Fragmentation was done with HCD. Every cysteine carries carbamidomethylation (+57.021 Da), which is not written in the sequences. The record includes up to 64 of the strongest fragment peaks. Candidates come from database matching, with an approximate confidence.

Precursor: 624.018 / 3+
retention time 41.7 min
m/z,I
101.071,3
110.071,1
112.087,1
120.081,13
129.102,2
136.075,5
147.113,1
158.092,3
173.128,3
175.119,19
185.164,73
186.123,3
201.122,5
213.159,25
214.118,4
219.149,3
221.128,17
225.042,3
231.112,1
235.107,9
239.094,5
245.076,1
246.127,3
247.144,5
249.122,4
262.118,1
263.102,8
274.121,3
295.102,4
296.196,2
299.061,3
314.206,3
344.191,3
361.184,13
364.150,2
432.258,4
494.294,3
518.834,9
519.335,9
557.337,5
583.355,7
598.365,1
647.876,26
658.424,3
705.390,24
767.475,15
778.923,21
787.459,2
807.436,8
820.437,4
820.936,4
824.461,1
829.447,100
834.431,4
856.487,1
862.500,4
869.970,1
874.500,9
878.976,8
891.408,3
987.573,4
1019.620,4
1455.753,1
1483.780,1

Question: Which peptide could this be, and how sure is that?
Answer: LVTFDEELRPLPVSVR [near certain, 99%]

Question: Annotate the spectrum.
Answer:
| m/z | ion |
|---|---|
| 112.087 | Imm-R-NH3 |
| 120.081 | Imm-F |
| 158.092 | y1-NH3 |
| 173.128 | internal VT-CO |
| 175.119 | y1 |
| 185.164 | a2 |
| 201.122 | internal VT |
| 213.159 | b2 |
| 221.128 | internal TF-CO |
| 231.112 | internal TF-H2O |
| 235.107 | internal FD-CO |
| 245.076 | internal DE |
| 249.122 | internal TF |
| 263.102 | internal FD |
| 296.196 | b3-H2O |
| 314.206 | b3 |
| 344.191 | y3-NH3 |
| 364.150 | internal TFD |
| 494.294 | internal PLPVS |
| 518.834 | y9++ |
| 519.335 | y9++ isotope |
| 557.337 | y5 |
| 583.355 | y10++ |
| 647.876 | y11++ |
| 705.390 | y12++ |
| 767.475 | y7 |
| 778.923 | y13++ |
| 820.437 | y14-H2O++ |
| 820.936 | y14-NH3++ |
| 829.447 | y14++ |
| 869.970 | y15-H2O++ |
| 878.976 | y15++ |

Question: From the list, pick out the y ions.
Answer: y1, y5, y7, y9, y10, y11, y12, y13, y14 and y15.

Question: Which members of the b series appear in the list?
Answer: b2 and b3.

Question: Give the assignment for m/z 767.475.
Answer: Assignment for m/z 767.475: y7, i.e. the last 7 residues (PLPVSVR), charge 1+.

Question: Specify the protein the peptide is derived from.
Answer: 26S proteasome non-ATPase regulatory subunit 2 (PSMD2, Q13200), residues 830 to 845.